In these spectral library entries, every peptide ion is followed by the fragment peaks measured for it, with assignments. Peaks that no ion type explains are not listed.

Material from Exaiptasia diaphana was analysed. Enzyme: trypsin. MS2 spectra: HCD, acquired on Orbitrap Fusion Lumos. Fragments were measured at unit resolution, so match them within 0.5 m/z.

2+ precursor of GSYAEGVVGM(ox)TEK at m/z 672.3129
129.17	33	y_1-H2O+
136.10	100	imm. Y
147.13	15	y_1+
258.08	14	y_2-H2O+
290.12	46	b_3-H2O+
308.10	25	b_3+
377.17	12	y_3+
379.13	16	b_4+
490.15	11	b_5-H2O+
581.17	39	y_5+
582.22	13	y_5+ iso1
680.28	47	y_6+
681.29	16	y_6+ iso1
779.27	13	y_7+
836.33	64	y_8+
837.30	28	y_8+ iso1
965.35	42	y_9+
966.40	18	y_9+ iso1
1036.39	25	y_10+
1037.36	15	y_10+ iso1
Confidence: very strong

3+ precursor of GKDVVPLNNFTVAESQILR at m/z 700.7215
120.05	45	imm. F
175.12	27	y_1+
400.12	23	b_4+
471.17	26	a_5+
499.24	41	b_5+
529.34	31	y_4+
616.31	36	y_5+
669.34	24	b_13-H2O++
687.39	24	y_12-H2O++
745.32	50	y_6+
746.37	24	y_6+ iso1
777.36	66	b_15-H2O++
801.44	28	y_14++
806.40	24	b_8-NH3+
816.35	100	y_7+
817.35	43	y_7+ iso1
915.42	61	y_8+
916.40	33	y_8+ iso1
1016.44	58	y_9+
1017.45	38	y_9+ iso1
Confidence: very strong